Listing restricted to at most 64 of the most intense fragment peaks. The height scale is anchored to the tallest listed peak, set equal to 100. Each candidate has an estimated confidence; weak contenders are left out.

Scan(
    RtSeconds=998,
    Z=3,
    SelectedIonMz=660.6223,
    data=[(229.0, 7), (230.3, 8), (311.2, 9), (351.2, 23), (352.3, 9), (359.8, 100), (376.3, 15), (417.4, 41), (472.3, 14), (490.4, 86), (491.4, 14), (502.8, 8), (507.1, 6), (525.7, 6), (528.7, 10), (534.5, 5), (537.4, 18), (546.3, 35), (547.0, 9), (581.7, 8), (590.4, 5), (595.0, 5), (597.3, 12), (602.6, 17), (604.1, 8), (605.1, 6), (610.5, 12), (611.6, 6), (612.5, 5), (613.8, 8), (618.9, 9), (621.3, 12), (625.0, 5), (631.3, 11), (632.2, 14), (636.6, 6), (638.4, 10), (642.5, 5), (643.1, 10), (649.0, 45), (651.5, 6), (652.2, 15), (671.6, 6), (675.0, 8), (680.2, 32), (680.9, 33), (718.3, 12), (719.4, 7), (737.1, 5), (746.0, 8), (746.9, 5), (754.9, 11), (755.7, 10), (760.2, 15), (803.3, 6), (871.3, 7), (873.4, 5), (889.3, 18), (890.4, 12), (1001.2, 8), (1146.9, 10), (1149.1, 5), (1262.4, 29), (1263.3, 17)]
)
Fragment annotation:
376.3: y1 +K[TMT6plex]
490.4: y2 +N
621.3: y3 +M
311.2: y3++
718.3: y4 +P
359.8: y4++
417.4: y5++ +D
546.3: y7++ +EE
675.0: y9++ +QE
754.9: y10++ +C[Carbamidomethyl]
632.2: b5
760.2: b6 +Q
889.3: b7 +E
1262.4: b10 +EED
680.2: b11++ +P
537.4: y7-H2O++
871.3: b7-H2O
472.3: y2-H2O or b4
746.0: b12++ or y10-H2O++
491.4: y2 M+1
719.4: y4 M+1
890.4: b7 M+1
1263.3: b10 M+1
Ranked matches:
1) EDLNC[Carbamidomethyl]QEEEDPMNK[TMT6plex] | 99%
Formula: C76[13C]4H127N20[15N]O33S2; Theoretical neutral mass: 1978.8451 Da; Mass error: -0.0 ppm; Matched intensity: 57%; Bonds covered: 9 of 13; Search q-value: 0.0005; Order not fixed by the main ion series: E1-N4

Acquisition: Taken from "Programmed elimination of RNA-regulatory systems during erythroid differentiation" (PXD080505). Species listed for the study: Homo sapiens and Mus musculus. Sample details: material: sorted blood reticulocytes; method: TMT multiplexed, SPS-MS3 with FAIMS; fraction: BPRP fraction 03. Peptides were produced with trypsin as the protease. The fragmentation method was CID. Low-resolution MS/MS; allow 0.5 m/z on fragment masses.